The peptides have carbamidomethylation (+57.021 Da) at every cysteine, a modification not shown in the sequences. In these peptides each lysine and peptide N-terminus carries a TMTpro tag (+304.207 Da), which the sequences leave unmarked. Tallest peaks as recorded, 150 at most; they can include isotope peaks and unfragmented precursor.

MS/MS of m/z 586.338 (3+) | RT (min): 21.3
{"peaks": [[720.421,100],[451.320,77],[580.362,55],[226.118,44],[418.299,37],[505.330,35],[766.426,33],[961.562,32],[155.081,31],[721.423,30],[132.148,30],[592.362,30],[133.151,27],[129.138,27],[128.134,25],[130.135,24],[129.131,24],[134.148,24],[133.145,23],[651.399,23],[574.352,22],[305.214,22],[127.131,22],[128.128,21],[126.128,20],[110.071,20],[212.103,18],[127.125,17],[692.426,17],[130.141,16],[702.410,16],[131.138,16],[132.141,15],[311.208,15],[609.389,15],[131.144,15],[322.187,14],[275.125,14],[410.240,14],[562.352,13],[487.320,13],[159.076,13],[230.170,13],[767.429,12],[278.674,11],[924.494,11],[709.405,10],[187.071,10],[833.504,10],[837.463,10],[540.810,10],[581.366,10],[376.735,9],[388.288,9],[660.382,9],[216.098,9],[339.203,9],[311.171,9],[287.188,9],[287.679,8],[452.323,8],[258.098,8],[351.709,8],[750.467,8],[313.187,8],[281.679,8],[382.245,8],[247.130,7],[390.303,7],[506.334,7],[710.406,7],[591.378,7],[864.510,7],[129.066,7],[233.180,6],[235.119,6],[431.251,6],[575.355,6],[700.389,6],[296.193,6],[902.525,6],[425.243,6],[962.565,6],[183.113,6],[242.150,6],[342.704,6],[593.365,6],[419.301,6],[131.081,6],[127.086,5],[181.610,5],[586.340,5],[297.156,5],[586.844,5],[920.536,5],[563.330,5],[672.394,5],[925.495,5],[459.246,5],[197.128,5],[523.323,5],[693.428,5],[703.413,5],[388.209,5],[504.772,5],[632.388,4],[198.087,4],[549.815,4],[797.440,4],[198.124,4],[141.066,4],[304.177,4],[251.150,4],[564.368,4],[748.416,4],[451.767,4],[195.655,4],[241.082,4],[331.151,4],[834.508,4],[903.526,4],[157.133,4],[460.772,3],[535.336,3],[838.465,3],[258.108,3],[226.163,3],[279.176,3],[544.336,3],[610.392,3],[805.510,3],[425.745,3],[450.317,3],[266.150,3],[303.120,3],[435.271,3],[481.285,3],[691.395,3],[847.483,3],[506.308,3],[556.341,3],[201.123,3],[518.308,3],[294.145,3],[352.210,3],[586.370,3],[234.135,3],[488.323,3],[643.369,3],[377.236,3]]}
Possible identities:
- LSSQISAGEEK - secure, 99%
Modified residues: only the fixed ones | Chemical formula: C63[13C]14H131N15[15N]4O26 | Taxon: Homo sapiens | Precursor neutral mass: 1755.992 Da | Residues the ladder does not order: none
Assigned peaks:
ion	m/z
b4	720.421
y1	451.320
y2	580.362
b1	418.299
b2	505.330
y4	766.426
b4 isotope	721.423
reporter	132.148
b3	592.362
reporter	133.151
reporter	129.138
reporter	128.134
reporter	130.135
reporter	129.131
reporter	134.148
reporter	133.145
b3-H2O	574.352
whole tag	305.214
reporter	127.131
reporter	128.128
reporter	126.128
reporter	127.125
a4	692.426
reporter	130.141
b4-H2O	702.410
reporter	131.138
reporter	132.141
reporter	131.144
y2-H2O	562.352
b2-H2O	487.320
int(SA)	159.076
y4 isotope	767.429
y6	924.494
y3	709.405
int(GE)	187.071
b5	833.504
y5	837.463
y2 isotope	581.366
int(SQ)	216.098
y1 isotope	452.323
y2-H2O 2+	281.679
a1	390.303
b2 isotope	506.334
y3 isotope	710.406
int(AG)	129.066
b3-H2O isotope	575.355
b6-H2O	902.525
int(IS-H2O)	183.113
int(QI)	242.150
b3 isotope	593.365
b1 isotope	419.301
int(SA-CO)	131.081
precursor 3+	586.340
b6	920.536
y6 isotope	925.495
a4 isotope	693.428
b4-H2O isotope	703.413
int(SQ-H2O)	198.087
int(SA-H2O)	141.066
a3	564.368
y4-H2O	748.416
b5 isotope	834.508
b6-H2O isotope	903.526
y5 isotope	838.465
int(AGE)	258.108
y1 2+	226.163
a5	805.510
y3-H2O	691.395
int(IS)	201.123
b2-H2O isotope	488.323

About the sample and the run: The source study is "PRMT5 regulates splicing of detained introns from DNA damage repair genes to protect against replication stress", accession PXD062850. Sample species: Homo sapiens. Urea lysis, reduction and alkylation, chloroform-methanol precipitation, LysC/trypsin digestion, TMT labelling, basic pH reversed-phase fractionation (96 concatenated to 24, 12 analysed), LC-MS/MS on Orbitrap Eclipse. The sample: material: Merkel cell carcinoma cells. Digestion enzyme: trypsin. Spectra were acquired by HCD fragmentation; the instrument was Orbitrap Eclipse.